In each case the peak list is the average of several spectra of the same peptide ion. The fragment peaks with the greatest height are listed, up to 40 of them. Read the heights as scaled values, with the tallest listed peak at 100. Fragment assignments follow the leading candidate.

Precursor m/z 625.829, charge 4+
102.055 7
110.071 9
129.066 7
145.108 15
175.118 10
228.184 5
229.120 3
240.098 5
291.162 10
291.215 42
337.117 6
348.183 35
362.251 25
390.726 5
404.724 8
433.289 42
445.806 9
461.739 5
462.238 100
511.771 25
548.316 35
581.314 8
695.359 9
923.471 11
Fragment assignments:
291.215	y1+
362.251	y2+
433.289	y3+
548.316	y4+
581.314	b4+
291.162	b4++
695.359	b5+
348.183	b5++
404.724	b6++
923.471	b7+
462.238	b7++
511.771	b8++
229.120	internal ID
102.055	Imm-E
110.071	Imm-H
145.108	cleaved tag
Leading candidate: [iTRAQ4plex]-LGEHNIDVLEGNEQFIN[Deamidated]AAK[iTRAQ4plex]
Chance of being right: 0.85
Competing matches: another sequence or form [0.15]
Calculated mass: 2499.2849 Da
Share of listed intensity explained: 88%
Order taken from the database: L1-H4, L9-I16

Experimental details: Sample organism: Arabidopsis thaliana. Fragmentation was carried out by HCD.